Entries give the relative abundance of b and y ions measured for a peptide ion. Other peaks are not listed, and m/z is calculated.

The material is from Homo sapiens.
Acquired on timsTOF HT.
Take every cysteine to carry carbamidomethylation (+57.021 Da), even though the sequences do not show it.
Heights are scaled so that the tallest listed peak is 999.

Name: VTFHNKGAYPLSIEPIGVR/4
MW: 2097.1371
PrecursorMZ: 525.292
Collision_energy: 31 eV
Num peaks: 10
331.209 864 y3
444.293 823 y4
485.251 446 b4
509.759 878 b9++
541.346 810 y5
599.294 486 b5
658.343 621 b12++
670.388 999 y6
784.410 419 b7
855.447 823 b8

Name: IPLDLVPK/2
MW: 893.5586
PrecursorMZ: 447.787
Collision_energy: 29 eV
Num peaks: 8
244.166 811 y2
343.234 590 y3
439.255 476 b4
456.318 563 y4
571.345 999 y5
651.408 369 b6
684.429 744 y6
781.482 315 y7

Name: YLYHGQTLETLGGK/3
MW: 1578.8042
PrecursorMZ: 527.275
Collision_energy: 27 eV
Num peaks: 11
475.287 500 y5
570.804 999 y11++
577.277 500 b4
604.330 456 y6
634.298 420 b5
652.336 398 y12++
717.414 652 y7
762.357 362 b6
818.462 261 y8
863.405 514 b7
1003.542 456 y10

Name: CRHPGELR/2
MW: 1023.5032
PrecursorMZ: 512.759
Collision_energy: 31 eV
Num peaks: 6
317.139 728 b2
454.198 616 b3
571.320 738 y5
708.379 999 y6
737.315 299 b6
850.399 523 b7

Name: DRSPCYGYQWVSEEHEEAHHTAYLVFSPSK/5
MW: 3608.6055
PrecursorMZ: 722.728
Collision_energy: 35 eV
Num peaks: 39
234.145 165 y2
272.135 226 b2
308.629 405 b5++
331.198 256 y3
359.167 237 b3
418.230 165 y4
418.671 264 b7++
456.220 154 b4
500.203 416 b8++
564.232 99 b9++
565.298 94 y5
616.251 636 b5
625.332 127 y11++
657.272 261 b10++
664.366 333 y6
706.806 220 b11++
729.380 132 y13++
777.451 168 y7
779.314 256 b6
793.902 231 y14++
814.844 184 b13++
836.336 999 b7
858.423 149 y15++
926.952 206 y16++
940.514 160 y8
991.474 124 y17++
999.399 377 b8
1011.551 146 y9
1012.416 94 b16++
1055.995 154 y18++
1099.511 217 y19++
1112.599 116 y10
1127.458 124 b9
1149.045 206 y20++
1242.085 154 y21++
1249.658 173 y11
1313.537 149 b10
1386.716 168 y12
1586.796 165 y14

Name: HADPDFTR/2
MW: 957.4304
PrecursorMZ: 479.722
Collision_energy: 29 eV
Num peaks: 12
209.103 52 b2
276.167 24 y2
324.130 116 b3
421.183 16 b4
423.235 228 y3
536.210 39 b5
538.262 36 y4
635.315 999 y5
683.278 62 b6
750.342 259 y6
784.326 35 b7
821.379 255 y7

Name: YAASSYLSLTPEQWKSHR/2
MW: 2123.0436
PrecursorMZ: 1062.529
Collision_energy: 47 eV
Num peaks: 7
399.210 999 y3
841.443 400 y6
970.485 308 y7
1067.538 674 y8
1168.586 375 y9
1368.702 450 y11
1481.786 225 y12